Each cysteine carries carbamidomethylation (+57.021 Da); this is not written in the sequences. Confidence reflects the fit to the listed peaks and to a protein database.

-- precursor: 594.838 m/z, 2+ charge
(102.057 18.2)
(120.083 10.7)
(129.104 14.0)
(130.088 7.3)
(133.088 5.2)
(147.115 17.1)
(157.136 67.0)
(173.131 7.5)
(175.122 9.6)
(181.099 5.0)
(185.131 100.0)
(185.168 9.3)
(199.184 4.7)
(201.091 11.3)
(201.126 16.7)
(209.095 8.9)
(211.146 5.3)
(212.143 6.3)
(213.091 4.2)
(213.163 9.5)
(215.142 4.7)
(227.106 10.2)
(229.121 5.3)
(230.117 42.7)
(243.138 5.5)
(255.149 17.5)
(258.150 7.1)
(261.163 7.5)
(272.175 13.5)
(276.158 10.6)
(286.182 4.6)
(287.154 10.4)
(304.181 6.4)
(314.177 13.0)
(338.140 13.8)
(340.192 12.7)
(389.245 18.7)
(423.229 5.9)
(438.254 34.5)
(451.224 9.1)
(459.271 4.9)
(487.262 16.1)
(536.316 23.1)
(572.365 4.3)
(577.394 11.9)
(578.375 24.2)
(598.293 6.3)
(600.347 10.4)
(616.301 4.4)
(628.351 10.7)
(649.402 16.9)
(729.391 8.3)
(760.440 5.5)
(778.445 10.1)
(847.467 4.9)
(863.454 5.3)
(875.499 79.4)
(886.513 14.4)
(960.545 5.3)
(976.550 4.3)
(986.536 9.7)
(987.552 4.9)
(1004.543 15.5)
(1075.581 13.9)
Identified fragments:
mz,ion
102.057,imm. E
120.083,imm. F
129.104,y1-H2O
130.088,y1-NH3
147.115,y1
157.136,a2
185.131,b2
201.091,AE internal
209.095,EP-H2O internal
215.142,EL-CO internal
227.106,EP internal
243.138,EL internal
258.150,y2-H2O
261.163,LF internal
276.158,y2
286.182,a3
314.177,b3
340.192,PEL internal
389.245,y3
438.254,y7++
487.262,PELF internal
536.316,y4
600.347,PELFI internal
649.402,y5
729.391,PELFIE internal
760.440,y6-H2O
778.445,y6
875.499,y7
986.536,y8-H2O
1004.543,y8
1075.581,y9
Ranked matches: {"LAEPELFIEK": 0.99}
Elemental formula: C56H89N11O17 | Monoisotopic mass: 1187.6438 Da | Backbone bonds with an ion: 9 of 9 | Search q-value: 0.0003 | Source protein: ATP-dependent helicase/nuclease subunit A (addA, A0A291KE63) | Residues: 469-478 | Protein's organism: Brochothrix thermosphacta | Measured neutral mass: 1187.661 Da

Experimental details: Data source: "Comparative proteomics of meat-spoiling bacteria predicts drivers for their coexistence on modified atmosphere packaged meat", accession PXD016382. The protease used was trypsin. MS2 spectra: HCD, acquired on Q Exactive HF-X.